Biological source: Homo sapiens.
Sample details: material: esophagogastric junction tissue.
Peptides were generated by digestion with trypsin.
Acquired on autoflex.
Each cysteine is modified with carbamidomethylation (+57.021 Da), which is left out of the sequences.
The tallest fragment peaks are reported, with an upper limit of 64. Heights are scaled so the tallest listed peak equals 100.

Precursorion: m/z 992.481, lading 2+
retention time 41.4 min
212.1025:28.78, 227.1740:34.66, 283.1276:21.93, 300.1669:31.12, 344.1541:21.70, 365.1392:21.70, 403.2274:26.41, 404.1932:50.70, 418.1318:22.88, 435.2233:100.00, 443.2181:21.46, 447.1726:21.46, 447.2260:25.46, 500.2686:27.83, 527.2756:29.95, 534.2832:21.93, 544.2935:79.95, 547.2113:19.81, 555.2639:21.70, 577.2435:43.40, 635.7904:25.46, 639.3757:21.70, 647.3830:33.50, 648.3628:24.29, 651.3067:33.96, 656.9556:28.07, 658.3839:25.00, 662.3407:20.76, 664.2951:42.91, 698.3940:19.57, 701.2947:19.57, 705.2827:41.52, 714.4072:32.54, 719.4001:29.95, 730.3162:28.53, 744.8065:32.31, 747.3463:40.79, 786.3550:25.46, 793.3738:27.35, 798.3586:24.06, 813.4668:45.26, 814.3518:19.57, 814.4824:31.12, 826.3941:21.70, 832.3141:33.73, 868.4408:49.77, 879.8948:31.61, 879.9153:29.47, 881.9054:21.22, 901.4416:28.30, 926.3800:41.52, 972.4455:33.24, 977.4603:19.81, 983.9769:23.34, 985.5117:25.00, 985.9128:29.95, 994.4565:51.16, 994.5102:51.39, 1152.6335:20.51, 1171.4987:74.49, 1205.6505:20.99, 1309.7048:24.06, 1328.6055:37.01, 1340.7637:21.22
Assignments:
404.1932,y(3) +PCK
705.2827,y(6) +EGD
1171.4987,y(10)
635.7904,y(11) 2+ +V
664.2951,y(12) 2+ +G
227.1740,b(2) +LL
544.2935,b(5) +TSE
813.4668,b(8) +LGV
577.2435,y(10)-H2O 2+
983.9769,prec-NH3 2+
Best match: LLTSELGVTEHVEGDPCK
Assignment confidence: 0.90
Chemical formula: C84H138N22O31S
Monoisotopic mass: 1982.9619 Da
Intensity explained: 23%
Bond coverage: 7 of 17
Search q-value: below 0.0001
Protein's organism: Homo sapiens
Observed mass: 1982.947 Da